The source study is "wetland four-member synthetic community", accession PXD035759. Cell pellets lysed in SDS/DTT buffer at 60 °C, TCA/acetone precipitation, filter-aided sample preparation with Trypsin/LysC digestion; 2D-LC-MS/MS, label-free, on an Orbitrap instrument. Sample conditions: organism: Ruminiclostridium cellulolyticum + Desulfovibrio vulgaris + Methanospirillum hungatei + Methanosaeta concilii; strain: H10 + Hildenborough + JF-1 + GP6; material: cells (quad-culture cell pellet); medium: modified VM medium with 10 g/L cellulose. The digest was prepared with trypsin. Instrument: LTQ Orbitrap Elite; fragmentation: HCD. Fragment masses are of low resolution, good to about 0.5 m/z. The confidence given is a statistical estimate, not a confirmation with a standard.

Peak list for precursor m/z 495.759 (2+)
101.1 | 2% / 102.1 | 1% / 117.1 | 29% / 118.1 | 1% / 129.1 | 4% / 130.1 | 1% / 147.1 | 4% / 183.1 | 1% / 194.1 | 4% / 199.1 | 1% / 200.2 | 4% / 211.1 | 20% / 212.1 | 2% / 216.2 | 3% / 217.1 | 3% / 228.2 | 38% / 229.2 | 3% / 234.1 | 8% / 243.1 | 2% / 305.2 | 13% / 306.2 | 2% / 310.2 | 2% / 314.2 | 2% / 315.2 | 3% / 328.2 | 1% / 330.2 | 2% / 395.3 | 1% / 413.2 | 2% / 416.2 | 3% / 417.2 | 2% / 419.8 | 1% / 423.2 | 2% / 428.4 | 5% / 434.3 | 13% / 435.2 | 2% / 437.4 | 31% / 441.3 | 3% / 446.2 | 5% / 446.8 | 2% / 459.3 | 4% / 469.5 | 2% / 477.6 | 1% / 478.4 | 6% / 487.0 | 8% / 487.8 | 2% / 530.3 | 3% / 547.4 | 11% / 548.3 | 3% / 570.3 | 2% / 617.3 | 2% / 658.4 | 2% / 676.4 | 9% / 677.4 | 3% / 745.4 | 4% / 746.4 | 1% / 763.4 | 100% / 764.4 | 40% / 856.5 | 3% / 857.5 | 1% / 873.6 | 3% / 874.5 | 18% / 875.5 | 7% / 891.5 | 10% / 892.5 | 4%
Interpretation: VQSEIEASK - 0.99
Molecular formula: C41H71N11O17
Calculated mass: 989.5029 Da
Intensity explained: 77%
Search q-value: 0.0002
Protein's organism: Ruminiclostridium cellulolyticum
Precursor neutral mass: 989.503 Da
Residues whose order the peaks leave open: none
Peaks accounted for: 129.1 is y1-H2O, 147.1 is y1, 200.2 is a2, 211.1 is b2-NH3, 216.2 is y2-H2O, 217.1 is y2-NH3, 228.2 is b2, 234.1 is y2, 305.2 is y3, 315.2 is b3, 434.3 is y4, 435.2 is y4 isotope, 437.4 is y8-H2O++, 487.0 is precursor-H2O++, 530.3 is y5-NH3, 547.4 is y5, 548.3 is y5 isotope, 676.4 is y6, 677.4 is y6 isotope, 745.4 is y7-H2O, 763.4 is y7, 764.4 is y7 isotope, 873.6 is y8-H2O, 874.5 is y8-NH3, 875.5 is y8-NH3 isotope, 891.5 is y8, 892.5 is y8 isotope